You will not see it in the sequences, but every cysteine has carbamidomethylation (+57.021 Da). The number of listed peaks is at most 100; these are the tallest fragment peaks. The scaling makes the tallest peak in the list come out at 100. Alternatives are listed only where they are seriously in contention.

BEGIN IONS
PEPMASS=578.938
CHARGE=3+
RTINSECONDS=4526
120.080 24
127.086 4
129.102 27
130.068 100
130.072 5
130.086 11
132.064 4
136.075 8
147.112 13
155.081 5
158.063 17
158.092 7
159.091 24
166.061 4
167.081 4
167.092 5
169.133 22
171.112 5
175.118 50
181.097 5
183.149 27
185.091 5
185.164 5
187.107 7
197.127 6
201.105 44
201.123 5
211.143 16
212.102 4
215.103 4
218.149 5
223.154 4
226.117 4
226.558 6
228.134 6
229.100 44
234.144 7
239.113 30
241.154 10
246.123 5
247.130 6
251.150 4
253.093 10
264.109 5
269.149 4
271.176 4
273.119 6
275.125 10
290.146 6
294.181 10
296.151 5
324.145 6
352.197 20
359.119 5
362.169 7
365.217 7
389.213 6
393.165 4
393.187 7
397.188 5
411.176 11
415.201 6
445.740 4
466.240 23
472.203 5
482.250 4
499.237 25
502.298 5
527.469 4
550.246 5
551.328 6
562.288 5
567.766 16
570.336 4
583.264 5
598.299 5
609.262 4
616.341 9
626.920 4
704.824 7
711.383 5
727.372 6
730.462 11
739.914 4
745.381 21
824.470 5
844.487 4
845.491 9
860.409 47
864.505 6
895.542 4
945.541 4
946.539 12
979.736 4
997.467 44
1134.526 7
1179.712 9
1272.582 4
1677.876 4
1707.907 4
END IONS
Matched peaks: 175.118 = y1+; 290.146 = y2+; 389.213 = y3+; 502.298 = y4+; 616.341 = y5+; 745.381 = y6+; 860.409 = y7+; 997.467 = y8+; 499.237 = y8++; 1134.526 = y9+; 567.766 = y9++; 158.063 = b1+; 229.100 = b2+; 415.201 = b4+; 158.092 = y1-NH3+; 273.119 = y2-NH3+; 727.372 = y6-H2O+; 397.188 = b4-H2O+; 583.264 = b5-H2O+; 130.068 = a1+; 201.105 = a2+; 171.112 = internal AV; 187.107 = internal VS; 215.103 = internal VD; 228.134 = internal NL; 247.130 = internal HH-CO; 253.093 = internal HD; 275.125 = internal HH; 296.151 = internal WH-CO; 324.145 = internal WH; 359.119 = internal DEN; 393.165 = internal SWH-H2O; 411.176 = internal SWH; 472.203 = internal DENL; 159.091 = imm W
What it could be: {"(+26)-MAVSWHHDENLVDR": "high, 90%"}
Mods: an acetaldehyde adduct on the N-terminus; Monoisotopic mass: 1733.7944 Da; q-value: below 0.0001; From protein: Alpha-ketoglutarate-dependent dioxygenase FTO (FTO, Q9C0B1); Protein positions: 226-239; Protein's organism: Homo sapiens; Order taken from the database: V3-S4

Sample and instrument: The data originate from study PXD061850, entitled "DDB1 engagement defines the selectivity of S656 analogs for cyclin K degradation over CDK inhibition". The sample is from Homo sapiens. Recorded for this sample: strain: OCI-AML5; material: cells. Enzyme: trypsin. Instrument = Q Exactive HF; fragmentation = HCD.